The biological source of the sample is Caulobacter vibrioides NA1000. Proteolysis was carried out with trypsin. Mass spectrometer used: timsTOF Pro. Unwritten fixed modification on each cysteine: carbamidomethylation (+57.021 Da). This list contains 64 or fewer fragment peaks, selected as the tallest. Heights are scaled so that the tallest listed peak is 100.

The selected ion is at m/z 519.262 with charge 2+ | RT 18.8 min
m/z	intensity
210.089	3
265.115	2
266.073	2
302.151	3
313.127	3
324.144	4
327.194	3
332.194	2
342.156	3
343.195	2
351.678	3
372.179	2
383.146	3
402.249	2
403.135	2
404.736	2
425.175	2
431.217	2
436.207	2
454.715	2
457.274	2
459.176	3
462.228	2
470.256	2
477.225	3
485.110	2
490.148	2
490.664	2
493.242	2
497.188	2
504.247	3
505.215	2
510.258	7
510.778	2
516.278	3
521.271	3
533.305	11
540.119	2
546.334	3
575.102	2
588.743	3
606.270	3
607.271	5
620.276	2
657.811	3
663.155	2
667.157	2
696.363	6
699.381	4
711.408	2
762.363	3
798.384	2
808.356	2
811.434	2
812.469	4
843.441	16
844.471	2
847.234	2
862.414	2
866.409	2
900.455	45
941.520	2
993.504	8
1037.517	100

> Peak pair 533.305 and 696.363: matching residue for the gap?
The interval measures 163.058 and matches tyrosine (Y), residue mass 163.063.

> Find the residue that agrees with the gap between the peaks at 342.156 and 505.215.
The residue mass of tyrosine (Y) is 163.063, which matches the gap of 163.059.

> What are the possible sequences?
HGFYGVTTR
Posterior probability: 0.99

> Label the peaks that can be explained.
y5+ 533.305, y6+ 696.363, y7+ 843.441, y8+ 900.455, b3+ 342.156, b4+ 505.215, b7+ 762.363, y5-NH3+ 516.278, b3-H2O+ 324.144, a4+ 477.225, parent-H2O++ 510.258, parent+ 1037.517

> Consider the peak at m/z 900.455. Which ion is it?
Ion: y8+. m/z: 900.455. Corresponds to the last 8 residues (GFYGVTTR), charge 1+.